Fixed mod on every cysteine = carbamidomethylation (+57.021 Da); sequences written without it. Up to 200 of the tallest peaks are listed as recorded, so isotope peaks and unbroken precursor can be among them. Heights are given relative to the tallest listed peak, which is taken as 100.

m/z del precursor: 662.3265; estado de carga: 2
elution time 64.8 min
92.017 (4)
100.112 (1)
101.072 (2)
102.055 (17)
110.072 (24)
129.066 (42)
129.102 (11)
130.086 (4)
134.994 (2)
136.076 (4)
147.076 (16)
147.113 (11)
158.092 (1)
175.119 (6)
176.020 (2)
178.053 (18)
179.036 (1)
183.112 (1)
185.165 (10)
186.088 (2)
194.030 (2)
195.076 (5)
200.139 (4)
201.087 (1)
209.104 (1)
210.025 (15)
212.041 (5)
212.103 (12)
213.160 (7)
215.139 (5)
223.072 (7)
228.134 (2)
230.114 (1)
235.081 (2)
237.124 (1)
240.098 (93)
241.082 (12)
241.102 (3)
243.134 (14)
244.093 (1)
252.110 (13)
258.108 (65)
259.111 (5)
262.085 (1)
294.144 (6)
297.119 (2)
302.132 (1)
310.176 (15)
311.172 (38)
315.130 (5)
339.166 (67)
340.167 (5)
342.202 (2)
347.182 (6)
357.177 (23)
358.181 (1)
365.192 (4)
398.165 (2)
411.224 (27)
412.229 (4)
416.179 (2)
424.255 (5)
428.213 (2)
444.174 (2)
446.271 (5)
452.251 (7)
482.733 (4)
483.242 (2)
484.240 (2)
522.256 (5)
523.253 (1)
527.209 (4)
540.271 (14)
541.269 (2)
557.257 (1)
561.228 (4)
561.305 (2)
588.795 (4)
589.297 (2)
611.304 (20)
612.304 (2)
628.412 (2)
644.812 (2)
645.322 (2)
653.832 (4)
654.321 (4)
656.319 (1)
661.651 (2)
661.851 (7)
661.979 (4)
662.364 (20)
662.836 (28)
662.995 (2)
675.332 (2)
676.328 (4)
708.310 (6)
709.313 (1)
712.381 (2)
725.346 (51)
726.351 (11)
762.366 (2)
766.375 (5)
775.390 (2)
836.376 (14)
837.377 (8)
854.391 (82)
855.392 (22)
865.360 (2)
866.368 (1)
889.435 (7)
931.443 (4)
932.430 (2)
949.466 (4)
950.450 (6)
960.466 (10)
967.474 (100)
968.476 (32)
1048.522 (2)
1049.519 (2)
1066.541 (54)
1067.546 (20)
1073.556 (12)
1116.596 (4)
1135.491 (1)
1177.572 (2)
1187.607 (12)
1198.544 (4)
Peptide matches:
  EQVLENAETYK - high, 99%
Chemical formula: C57H90N14O22; Precursor error: +2.3 ppm; Intensity explained: 68%; Bond coverage: 9 of 10; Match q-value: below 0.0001; Protein: Tyrosine--tRNA ligase 2 (tyrS2, Q9I5Q3); Protein positions: 95-105; Organism: Pseudomonas aeruginosa; Measured neutral mass: 1322.638 Da
Matched peaks: immonium Q (101.072) | a1 (102.055) | y1-H2O (129.102) | y1-NH3 (130.086) | immonium Y (136.076) | y1 (147.113) | int NA-CO (158.092) | int VL-CO (185.165) | int NA (186.088) | int QV-CO (200.139) | int AE (201.087) | int VL (213.160) | int LE-CO (215.139) | int QV (228.134) | a2 (230.114) | b2-H2O (240.098) | b2-NH3 (241.082) | b2-H2O M+1 (241.102) | int LE (243.134) | int EN (244.093) | b2 (258.108) | b2 M+1 (259.111) | int ENA-H2O (297.119) | int AET (302.132) | y2 (310.176) | int ENA (315.130) | b3-H2O (339.166) | b3-H2O M+1 (340.167) | int VLE (342.202) | b3 (357.177) | b3 M+1 (358.181) | y3 (411.224) | y3 M+1 (412.229) | int NAET (416.179) | int LENA (428.213) | int ENAE (444.174) | b4-H2O (452.251) | y8 2+ (484.240) | y4-H2O (522.256) | y4 (540.271) | y4 M+1 (541.269) | y10-H2O 2+ (588.795) | y10-H2O 2+ M+1 (589.297) | y5 (611.304) | y5 M+1 (612.304) | y6 (725.346) | y6 M+1 (726.351) | b7-H2O (766.375) | y7-H2O (836.376) | y7-H2O M+1 (837.377) | y7 (854.391) | y7 M+1 (855.392) | y8-H2O (949.466) | y8-NH3 (950.450) | y8 (967.474) | y8 M+1 (968.476) | y9-H2O (1048.522) | y9-NH3 (1049.519) | y9 (1066.541) | y9 M+1 (1067.546) | y10-NH3 (1177.572)
Probably mixed in: HNLANVDDASLR, charge 2, m/z 662.83; its peaks: y1 (175.119) | b2 (252.110) | b3 (365.192) | y4 (446.271) | y6 (676.328) | y7 (775.390) | y8 (889.435) | y10 (1073.556) | y11 (1187.607)

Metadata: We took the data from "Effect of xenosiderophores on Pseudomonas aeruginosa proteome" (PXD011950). Sample organism: Pseudomonas aeruginosa PAO1. The sample: strain: PAO1; material: cell lysate; medium: iron-starvation medium. Proteolytic enzyme: trypsin. The experiment used Q Exactive as its mass spectrometer.